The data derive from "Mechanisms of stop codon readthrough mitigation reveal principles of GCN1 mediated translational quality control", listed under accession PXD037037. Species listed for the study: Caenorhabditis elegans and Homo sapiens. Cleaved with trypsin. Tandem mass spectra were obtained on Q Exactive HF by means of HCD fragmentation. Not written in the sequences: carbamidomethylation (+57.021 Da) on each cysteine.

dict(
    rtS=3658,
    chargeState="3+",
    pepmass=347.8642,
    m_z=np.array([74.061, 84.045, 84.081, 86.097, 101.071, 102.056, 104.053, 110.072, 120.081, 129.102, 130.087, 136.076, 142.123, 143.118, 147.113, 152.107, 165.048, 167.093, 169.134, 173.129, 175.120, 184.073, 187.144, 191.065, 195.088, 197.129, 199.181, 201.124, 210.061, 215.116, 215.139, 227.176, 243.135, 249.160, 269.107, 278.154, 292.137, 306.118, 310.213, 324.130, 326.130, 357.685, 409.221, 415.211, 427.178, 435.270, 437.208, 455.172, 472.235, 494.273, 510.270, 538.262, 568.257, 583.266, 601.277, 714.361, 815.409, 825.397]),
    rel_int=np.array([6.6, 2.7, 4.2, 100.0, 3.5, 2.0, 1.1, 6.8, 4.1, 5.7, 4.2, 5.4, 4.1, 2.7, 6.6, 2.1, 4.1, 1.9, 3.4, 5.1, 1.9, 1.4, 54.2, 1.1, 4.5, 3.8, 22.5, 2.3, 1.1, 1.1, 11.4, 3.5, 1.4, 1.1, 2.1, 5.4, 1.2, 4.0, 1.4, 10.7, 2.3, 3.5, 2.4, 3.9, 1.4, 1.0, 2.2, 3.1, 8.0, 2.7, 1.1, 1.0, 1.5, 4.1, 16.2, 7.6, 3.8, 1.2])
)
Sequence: LLTLEGHMK - secure, 99%
Mods: none | Formula: C46H80N12O13S | Monoisotopic mass: 1040.5689 Da | Explained intensity: 84% | Measured neutral mass: 1040.571 Da
Assignments:
- y1++, 74.06
- imm(E-H2O), 84.05
- imm(K-NH3), 84.08
- imm(L/I), 86.10
- imm(E), 102.06
- imm(M), 104.05
- imm(H), 110.07
- y1-H2O, 129.10
- y1-NH3, 130.09
- y1, 147.11
- int. GH-CO, 167.09
- int. LT-CO, 187.14
- int. GH, 195.09
- int. LT-H2O, 197.13
- a2, 199.18
- int. LT, 215.14
- b2, 227.18
- int. LE, 243.14
- int. HM, 269.11
- y2, 278.15
- y5-H2O++, 292.14
- int. EGH-H2O, 306.12
- b3-H2O, 310.21
- int. EGH, 324.13
- int. GHM, 326.13
- y6++, 357.69
- y3, 415.21
- int. EGHM, 455.17
- y4, 472.24
- y5-H2O, 583.27
- y5, 601.28
- y6, 714.36
- y7, 815.41